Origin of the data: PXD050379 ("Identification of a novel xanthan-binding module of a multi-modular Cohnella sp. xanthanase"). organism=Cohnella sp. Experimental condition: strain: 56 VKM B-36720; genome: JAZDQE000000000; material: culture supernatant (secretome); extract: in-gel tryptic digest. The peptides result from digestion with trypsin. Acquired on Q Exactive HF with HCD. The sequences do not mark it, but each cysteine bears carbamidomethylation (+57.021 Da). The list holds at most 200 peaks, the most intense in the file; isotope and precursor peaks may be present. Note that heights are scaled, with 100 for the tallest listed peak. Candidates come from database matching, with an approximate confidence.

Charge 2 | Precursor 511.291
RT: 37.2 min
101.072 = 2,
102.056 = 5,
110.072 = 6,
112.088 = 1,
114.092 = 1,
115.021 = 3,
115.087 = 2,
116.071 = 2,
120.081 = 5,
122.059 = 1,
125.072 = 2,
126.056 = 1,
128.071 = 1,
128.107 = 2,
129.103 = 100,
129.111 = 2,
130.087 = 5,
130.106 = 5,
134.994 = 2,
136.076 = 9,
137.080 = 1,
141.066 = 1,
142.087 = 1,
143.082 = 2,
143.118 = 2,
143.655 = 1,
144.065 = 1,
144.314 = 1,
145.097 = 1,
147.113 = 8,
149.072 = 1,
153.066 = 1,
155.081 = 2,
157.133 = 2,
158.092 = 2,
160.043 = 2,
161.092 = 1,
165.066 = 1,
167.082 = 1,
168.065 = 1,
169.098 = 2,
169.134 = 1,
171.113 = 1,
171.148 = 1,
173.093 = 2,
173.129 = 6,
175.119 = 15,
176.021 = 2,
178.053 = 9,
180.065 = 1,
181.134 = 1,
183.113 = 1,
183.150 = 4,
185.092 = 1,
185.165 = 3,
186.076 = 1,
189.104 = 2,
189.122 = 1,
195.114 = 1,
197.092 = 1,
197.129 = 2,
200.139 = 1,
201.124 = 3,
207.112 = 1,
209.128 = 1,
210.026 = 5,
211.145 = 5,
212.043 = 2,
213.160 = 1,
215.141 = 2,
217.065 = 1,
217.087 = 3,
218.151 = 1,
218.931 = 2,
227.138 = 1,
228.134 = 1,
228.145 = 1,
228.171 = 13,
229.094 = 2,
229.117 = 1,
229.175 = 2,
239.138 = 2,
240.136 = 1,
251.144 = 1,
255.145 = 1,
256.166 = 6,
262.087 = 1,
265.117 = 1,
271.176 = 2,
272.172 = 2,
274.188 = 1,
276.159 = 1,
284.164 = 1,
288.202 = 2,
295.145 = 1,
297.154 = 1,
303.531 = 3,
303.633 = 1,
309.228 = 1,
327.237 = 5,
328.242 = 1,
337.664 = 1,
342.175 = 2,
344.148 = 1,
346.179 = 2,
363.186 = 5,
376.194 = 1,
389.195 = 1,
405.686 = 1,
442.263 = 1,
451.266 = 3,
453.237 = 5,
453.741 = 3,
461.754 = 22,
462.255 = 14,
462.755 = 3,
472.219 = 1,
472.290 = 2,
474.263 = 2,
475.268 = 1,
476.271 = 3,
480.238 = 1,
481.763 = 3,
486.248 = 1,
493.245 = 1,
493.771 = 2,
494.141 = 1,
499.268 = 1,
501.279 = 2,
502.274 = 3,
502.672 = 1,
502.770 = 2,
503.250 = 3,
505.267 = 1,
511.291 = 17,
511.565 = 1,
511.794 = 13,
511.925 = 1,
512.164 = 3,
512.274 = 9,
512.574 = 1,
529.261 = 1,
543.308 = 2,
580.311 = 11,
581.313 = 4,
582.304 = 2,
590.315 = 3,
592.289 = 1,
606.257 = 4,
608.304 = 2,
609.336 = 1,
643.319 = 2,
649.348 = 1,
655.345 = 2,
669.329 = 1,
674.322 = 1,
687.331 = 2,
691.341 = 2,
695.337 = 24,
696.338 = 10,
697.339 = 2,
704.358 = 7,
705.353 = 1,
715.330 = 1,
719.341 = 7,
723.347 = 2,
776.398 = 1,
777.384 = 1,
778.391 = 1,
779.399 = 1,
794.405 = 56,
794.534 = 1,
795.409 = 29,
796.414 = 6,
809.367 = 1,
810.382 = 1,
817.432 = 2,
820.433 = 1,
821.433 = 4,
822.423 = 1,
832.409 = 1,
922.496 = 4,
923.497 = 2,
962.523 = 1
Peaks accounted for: 175.119: y1, 288.202: y2, 451.266: y3, 580.311: y4, 695.337: y5, 794.405: y6, 922.496: y7, 461.754: y7^2, 228.171: b2, 327.237: b3, 442.263: b4, 158.092: y1-17, 271.176: y2-17, 776.398: y6-18, 777.384: y6-17, 389.195: y6-17^2, 453.237: y7-17^2, 211.145: b2-17, 309.228: b3-18, 511.291: prec^2, 344.148: int VDE, 102.056: immonium E, 112.088: immonium R-17, 136.076: immonium Y, 137.080: immonium Y 13C, 229.175: b2 13C, 328.242: b3 13C, 453.741: y7-17^2 13C, 462.255: y7^2 13C, 462.755: y7^2 13C2, 511.794: prec^2 13C, 581.313: y4 13C, 696.338: y5 13C, 697.339: y5 13C2, 778.391: y6-17 13C, 779.399: y6-17 13C2, 795.409: y6 13C, 796.414: y6 13C2, 923.497: y7 13C
Proposed peptide: VKVDEYLR, high, 99%
Calculated mass: 1020.5604 Da; Matched intensity: 44%; Bonds covered: 7 of 7; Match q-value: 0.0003; Source protein: NAD(P)/FAD-dependent oxidoreductase (KB449_04890, A0ABT6TBR7); Order taken from the database: none